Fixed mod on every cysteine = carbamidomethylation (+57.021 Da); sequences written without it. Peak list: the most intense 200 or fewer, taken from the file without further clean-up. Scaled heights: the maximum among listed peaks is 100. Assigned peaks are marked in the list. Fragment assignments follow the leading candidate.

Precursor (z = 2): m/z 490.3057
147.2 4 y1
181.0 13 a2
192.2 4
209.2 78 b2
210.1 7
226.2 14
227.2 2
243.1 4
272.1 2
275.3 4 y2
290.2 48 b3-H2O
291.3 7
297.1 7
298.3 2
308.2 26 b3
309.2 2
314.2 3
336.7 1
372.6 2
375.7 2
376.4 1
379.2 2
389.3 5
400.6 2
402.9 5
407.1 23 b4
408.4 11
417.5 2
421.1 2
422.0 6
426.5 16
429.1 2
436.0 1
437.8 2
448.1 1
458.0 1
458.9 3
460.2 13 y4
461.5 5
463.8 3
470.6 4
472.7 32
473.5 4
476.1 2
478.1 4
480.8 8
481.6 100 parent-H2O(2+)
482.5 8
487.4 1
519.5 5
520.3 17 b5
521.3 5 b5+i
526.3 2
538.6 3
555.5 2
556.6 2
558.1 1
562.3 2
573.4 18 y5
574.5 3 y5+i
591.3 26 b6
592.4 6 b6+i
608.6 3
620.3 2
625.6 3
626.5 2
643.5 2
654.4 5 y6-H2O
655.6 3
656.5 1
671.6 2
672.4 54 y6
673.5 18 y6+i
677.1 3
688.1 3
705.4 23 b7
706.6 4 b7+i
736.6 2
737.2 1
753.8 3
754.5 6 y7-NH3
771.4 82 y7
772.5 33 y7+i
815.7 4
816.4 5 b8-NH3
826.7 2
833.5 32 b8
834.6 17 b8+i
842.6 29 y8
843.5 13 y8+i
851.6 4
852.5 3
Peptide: HAVVIANKK 0.99
Modified residues: none | Molecular formula: C44H78N14O11 | Share of listed intensity explained: 74% | Cleavages seen: 8 of 8

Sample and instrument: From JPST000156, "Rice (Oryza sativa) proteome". The sample material stems from Oryza sativa. Experimental condition: material: undifferentiated cultured cells; extract: tryptic digest. Enzymatic digestion was performed using trypsin. Spectra from LTQ Orbitrap. The fragment scans are low resolution (about ±0.5 m/z).